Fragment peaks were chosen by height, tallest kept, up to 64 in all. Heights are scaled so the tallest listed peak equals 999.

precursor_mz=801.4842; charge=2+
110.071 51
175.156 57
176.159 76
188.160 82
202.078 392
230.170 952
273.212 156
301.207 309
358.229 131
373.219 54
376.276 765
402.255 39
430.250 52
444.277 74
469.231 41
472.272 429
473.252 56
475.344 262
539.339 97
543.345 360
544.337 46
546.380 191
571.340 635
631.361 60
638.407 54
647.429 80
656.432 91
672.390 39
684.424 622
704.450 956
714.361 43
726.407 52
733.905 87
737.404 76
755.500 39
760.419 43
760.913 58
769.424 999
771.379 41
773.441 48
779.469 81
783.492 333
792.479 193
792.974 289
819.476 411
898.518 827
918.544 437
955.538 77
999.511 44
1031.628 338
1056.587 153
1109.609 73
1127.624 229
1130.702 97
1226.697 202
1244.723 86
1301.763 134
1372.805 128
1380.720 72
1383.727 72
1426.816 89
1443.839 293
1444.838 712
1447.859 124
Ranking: {"(+229.16)-AGNVIVN(+0.98)GTAVK(+229.16)": "99%"}
PTMs: a TMT 6/10/11-plex tag on the N-terminus, deamidation on N7 and a TMT 6/10/11-plex tag on K12; Cleavages seen: 11 of 11; Protein: Pseudouridine synthase (EU348_14015, A0A411DTX6); Protein positions: 52-63
Fragment assignments:
704.45	y5
230.17	intact tag
898.52	b7
376.28	y1
571.34	b4
684.42	b5
918.54	y7
472.27	b3
819.48	y6
543.35	a4
1031.63	y8
783.49	b6
301.21	b1
792.97	precursor-NH3^2
475.34	y2
1127.62	b10
1226.70	b11
792.48	precursor-H2O^2
546.38	y3
273.21	a1
1056.59	b9
1301.76	y11
358.23	b2
1130.70	y9
656.43	a5
647.43	y4
955.54	b8
444.28	a3
1109.61	b10-H2O
755.50	a6

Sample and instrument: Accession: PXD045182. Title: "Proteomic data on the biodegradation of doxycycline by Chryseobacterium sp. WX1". Source organism: Chryseobacterium sp. P567. Experimental condition: strain: WX1; material: cells; time: 24 h; medium: doxycycline degradation medium. Digestion: trypsin. Setup: Orbitrap Exploris 480, HCD.